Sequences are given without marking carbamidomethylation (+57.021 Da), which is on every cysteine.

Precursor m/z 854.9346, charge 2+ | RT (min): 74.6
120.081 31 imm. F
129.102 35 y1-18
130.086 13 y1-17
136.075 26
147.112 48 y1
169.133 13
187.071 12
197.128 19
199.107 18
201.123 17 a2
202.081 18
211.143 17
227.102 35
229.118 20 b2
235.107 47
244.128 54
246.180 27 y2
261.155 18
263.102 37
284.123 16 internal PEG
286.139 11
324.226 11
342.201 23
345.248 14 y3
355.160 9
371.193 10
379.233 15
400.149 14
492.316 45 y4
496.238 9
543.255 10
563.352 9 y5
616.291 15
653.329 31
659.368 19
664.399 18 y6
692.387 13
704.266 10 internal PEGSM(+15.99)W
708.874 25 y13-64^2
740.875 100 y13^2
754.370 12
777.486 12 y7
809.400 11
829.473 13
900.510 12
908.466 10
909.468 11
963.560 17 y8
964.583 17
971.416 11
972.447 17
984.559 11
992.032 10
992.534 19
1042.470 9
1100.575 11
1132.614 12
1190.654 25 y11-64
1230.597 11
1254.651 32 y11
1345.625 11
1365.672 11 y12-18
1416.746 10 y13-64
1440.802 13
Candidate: IDPEGSM(+15.99)WLTAFVVK
Estimated confidence: very high
Modifications: oxidation on M7
Elemental formula: C79H121N17O23S
Share of listed intensity explained: 42%
Protein match: CD109 antigen (LOC116299474, A0A6P8I7L3)
Residues: 1005-1019
Order not fixed by the main ion series: I1-D2, P3-E4, G5-M7

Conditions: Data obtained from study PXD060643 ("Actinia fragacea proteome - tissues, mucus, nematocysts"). Sample origin: Actinia fragacea. Sample details: extract: SDT buffer protein extract, trypsin digest. Enzymatic digestion was performed using trypsin. What were the spectra measured on? Q Exactive HF.